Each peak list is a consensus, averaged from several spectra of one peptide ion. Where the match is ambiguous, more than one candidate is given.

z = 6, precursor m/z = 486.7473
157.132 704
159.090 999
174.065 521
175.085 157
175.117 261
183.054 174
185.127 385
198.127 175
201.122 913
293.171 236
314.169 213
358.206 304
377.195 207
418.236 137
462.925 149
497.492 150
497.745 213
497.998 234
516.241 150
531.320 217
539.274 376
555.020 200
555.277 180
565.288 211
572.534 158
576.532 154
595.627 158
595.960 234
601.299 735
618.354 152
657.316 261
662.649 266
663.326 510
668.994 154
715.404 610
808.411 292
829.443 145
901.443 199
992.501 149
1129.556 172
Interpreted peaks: 175.117 = y1, 418.236 = y3, 531.320 = y4, 618.354 = y5, 715.404 = y6, 358.206 = y6²⁺, 829.443 = y7, 992.501 = y8, 1129.556 = y9, 565.288 = y9²⁺, 377.195 = y9³⁺, 808.411 = y13²⁺, 539.274 = y13³⁺, 901.443 = y14²⁺, 601.299 = y14³⁺, 663.326 = y15³⁺, 185.127 = b2, 314.169 = b3, 516.241 = b4, 157.132 = a2, 201.122 = SL internal, 159.090 = imm W
Putative IDs:
1. ALEW(+15.99)LADIWWDDKKHYNPSLKDR (prob. 90%)
2. ALEWLADIW(+15.99)WDDKKHYNPSLKDR (prob. 5%)
The peaks do not settle the modification site.
PTMs: oxidation on W4
Elemental formula: C135H195N35O38
Calculated monoisotopic mass: 2914.4402 Da
Cleavages seen: 14 of 22

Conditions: Fragmentation by HCD.